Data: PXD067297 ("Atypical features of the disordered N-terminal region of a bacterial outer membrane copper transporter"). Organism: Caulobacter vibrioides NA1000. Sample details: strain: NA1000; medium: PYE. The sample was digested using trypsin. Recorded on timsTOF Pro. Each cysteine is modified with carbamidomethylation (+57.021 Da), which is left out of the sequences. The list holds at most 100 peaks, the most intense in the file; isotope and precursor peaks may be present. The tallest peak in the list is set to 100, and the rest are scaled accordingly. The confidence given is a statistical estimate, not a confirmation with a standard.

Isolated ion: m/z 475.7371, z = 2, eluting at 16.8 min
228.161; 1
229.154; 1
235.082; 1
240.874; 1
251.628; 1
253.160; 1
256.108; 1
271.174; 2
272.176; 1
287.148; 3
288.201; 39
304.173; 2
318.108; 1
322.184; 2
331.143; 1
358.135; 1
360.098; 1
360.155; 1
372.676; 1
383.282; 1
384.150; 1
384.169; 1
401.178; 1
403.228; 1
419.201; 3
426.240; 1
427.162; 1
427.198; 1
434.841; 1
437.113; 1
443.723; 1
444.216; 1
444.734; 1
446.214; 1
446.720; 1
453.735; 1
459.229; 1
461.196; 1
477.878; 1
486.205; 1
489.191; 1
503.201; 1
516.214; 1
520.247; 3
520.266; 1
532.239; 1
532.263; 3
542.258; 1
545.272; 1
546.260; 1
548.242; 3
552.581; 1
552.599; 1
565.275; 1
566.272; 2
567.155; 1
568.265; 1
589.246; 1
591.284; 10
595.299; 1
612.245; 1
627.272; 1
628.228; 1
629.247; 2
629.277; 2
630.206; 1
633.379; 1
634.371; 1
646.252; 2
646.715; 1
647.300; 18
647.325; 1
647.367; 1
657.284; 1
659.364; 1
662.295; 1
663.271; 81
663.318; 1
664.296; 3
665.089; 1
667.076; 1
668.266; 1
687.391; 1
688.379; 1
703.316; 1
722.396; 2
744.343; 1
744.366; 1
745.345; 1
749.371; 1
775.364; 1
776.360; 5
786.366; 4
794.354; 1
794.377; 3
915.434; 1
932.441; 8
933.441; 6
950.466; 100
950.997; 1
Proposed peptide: FRDEDLR
Match probability: 0.98
Modified residues: none
Elemental formula: C40H63N13O14
Intensity explained: 71%
Bonds covered: 5 of 6
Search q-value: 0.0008
Observed mass: 949.460 Da
Specificity: one end was not made by the enzyme
Order not fixed by the main ion series: F1-R2
Fragment assignments: y2 288.201; y3 403.228; y4 532.263; y5 647.300; b2 304.173; b3 419.201; b4 548.242; b5 663.271; b6 776.360; y2-NH3 271.174; y5-H2O 629.277; y6-NH3 786.366; b2-NH3 287.148; b5-NH3 646.252; a4 520.247; prec 950.466; int(RDE) 401.178